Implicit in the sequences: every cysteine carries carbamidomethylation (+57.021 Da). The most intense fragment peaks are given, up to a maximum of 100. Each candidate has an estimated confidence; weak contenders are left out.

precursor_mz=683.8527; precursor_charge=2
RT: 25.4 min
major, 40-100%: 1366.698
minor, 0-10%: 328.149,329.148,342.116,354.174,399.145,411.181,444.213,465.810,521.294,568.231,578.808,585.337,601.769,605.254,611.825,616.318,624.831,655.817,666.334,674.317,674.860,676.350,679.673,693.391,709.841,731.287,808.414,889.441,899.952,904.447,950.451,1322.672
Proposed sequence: TRETADLYLER
Conf.: very likely
Modified residues: none
Elemental formula: C58H95N17O21
Precursor mass error: +1.5 ppm
Explained intensity: 75%
Bonds covered: 3 of 10
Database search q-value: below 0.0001
From protein: histidine kinase (CCNA_01352, A0A0H3C728)
Location: 188-198
Observed mass: 1365.691 Da
Stretches of unproven order: T1-A5, L7-Y8, L9-R11
Fragment annotation: b6-NH3^2+ at 329.15 | b6 at 674.32 | prec-H2O^2+ at 674.86 | y5 at 693.39 | y6 at 808.41 | b8 at 950.45 | prec at 1366.70

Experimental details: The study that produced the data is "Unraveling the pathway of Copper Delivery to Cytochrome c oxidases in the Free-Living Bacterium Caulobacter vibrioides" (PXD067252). Material from Caulobacter vibrioides NA1000 was analysed. Conditions of this sample: strain: NA1000; material: whole cells. The peptides come from proteins digested with trypsin. Instrument | timsTOF Pro.